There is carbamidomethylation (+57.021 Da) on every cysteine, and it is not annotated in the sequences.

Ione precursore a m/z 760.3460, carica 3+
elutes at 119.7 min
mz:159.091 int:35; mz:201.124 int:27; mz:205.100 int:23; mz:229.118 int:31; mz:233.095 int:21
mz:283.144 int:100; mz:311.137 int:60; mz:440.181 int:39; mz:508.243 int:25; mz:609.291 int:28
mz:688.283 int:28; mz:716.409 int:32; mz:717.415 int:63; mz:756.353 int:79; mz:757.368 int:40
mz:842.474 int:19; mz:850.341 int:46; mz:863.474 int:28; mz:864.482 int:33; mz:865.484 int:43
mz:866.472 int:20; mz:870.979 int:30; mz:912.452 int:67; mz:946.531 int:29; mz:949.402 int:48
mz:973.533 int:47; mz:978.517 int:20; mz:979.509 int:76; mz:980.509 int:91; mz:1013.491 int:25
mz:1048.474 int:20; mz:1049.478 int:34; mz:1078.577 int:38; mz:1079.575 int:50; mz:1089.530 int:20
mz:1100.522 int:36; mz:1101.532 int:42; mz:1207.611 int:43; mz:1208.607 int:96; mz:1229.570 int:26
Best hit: QSDAGTEYVVESTGVFTTMEK [good, 90%]
Modifications: none | Share of listed intensity explained: 20% | Bonds covered: 7 of 20 | Organism: Cricetulus griseus
Explained peaks: 508.243 -> y4+ | 609.291 -> y5+ | 756.353 -> y6+ | 912.452 -> y8+ | 1013.491 -> y9+ | 1100.522 -> y10+ | 1101.532 -> y10+ 13C | 1229.570 -> y11+

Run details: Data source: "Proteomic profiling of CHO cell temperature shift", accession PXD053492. The analysed material came from Cricetulus griseus. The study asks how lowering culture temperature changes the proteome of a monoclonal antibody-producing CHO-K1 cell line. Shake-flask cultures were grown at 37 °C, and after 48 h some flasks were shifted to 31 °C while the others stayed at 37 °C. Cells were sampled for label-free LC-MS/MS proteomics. Protease for the digest: trypsin. MS/MS on Orbitrap Eclipse, fragmentation by HCD.